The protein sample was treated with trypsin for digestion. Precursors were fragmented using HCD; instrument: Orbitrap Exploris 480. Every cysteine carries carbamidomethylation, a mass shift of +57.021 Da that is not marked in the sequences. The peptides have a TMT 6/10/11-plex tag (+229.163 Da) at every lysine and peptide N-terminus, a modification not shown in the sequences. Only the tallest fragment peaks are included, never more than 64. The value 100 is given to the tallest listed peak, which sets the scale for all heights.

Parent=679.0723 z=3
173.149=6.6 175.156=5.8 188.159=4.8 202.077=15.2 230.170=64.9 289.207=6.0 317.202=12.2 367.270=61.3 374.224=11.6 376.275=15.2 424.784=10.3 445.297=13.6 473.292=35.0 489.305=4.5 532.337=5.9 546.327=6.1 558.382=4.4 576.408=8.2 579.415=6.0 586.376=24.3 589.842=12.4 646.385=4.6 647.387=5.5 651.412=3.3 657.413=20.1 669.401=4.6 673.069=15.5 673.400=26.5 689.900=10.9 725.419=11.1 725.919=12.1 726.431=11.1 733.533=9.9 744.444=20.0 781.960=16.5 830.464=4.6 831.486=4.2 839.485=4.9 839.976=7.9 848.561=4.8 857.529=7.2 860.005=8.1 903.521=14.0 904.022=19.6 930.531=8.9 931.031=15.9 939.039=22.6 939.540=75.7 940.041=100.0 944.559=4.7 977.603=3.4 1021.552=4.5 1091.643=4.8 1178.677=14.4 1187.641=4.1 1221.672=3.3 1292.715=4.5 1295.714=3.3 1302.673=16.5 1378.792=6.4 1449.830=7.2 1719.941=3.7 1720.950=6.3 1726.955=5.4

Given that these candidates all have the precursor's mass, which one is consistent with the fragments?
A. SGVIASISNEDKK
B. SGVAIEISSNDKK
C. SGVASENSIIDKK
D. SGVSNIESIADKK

A. Matching b and y ions: 29 for A, 17 for B, 14 for C and 14 for D.

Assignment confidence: 0.99
Explained peaks: 230.170 = intact tag | 289.207 = a1 | 317.202 = b1 | 367.270 = y2 2+ | 374.224 = b2 | 376.275 = y1 | 424.784 = y3 2+ | 445.297 = a3 | 473.292 = b3 | 489.305 = y4 2+ | 546.327 = y5 2+ | 558.382 = a4 | 586.376 = b4 | 589.842 = y6 2+ | 646.385 = y7 2+ | 657.413 = b5 | 673.069 = parent-H2O 3+ | 673.400 = parent-NH3 3+ | 689.900 = y8 2+ | 725.419 = y9 2+ | 725.919 = y9 2+ 13C | 726.431 = b6-H2O | 733.533 = y2 | 744.444 = b6 | 781.960 = y10 2+ | 830.464 = b12 2+ | 848.561 = y3 | 857.529 = b7 | 860.005 = y12 2+ | 944.559 = b8 | 977.603 = y4 | 1091.643 = y5 | 1178.677 = y6 | 1187.641 = b10 | 1302.673 = b11 | 1378.792 = y8 | 1449.830 = y9